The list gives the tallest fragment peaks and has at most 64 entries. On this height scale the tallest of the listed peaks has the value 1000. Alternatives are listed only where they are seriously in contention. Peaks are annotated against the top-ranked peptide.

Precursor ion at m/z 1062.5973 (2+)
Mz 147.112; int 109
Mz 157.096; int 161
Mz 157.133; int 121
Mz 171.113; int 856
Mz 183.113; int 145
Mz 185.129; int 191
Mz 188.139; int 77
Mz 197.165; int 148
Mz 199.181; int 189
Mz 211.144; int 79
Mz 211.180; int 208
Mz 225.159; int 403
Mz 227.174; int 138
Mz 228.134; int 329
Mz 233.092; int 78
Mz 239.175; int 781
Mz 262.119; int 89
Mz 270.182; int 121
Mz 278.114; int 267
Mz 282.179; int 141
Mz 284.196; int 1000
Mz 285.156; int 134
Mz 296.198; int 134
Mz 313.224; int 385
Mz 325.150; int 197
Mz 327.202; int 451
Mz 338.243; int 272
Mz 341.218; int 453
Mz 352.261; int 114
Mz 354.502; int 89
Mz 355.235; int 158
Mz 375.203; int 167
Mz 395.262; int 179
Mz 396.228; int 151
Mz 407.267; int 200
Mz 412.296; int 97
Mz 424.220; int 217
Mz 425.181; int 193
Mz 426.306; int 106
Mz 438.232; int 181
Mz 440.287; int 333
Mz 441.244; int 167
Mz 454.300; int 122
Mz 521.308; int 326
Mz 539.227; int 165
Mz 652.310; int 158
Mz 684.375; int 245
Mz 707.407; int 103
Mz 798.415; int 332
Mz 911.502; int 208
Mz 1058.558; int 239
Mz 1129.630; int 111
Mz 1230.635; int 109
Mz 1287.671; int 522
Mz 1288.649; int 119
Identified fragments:
m/z 147.112: y(1)
m/z 407.267: y(3)
m/z 521.308: y(4)
m/z 684.375: y(5)
m/z 798.415: y(6)
m/z 911.502: y(7)
m/z 1058.558: y(8)
m/z 1230.635: y(10)
m/z 1287.671: y(11)
m/z 171.113: b(2)
m/z 284.196: b(3)
m/z 454.300: b(5)
m/z 707.407: b(8)-NH3
m/z 426.306: a(5)
m/z 270.182: int(IGV)
m/z 285.156: int(GNL)
m/z 327.202: int(IGVG)
m/z 355.235: int(ALIG)
m/z 375.203: int(FLN)
m/z 425.181: int(YNF)
m/z 539.227: int(NYNF)
Top candidate: VALIGVGNLGTAFLNYNFIK, probability 50% or VALIGVGNLGTAFLNYNFLK, probability 50%

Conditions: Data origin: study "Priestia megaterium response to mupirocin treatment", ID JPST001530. Sample from Priestia megaterium NBRC 15308 = ATCC 14581. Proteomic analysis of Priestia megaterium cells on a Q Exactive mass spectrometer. Conditions of this sample: strain: NBRC 15308 (ATCC 14581). The protease here was trypsin. The instrument in this experiment was Q Exactive.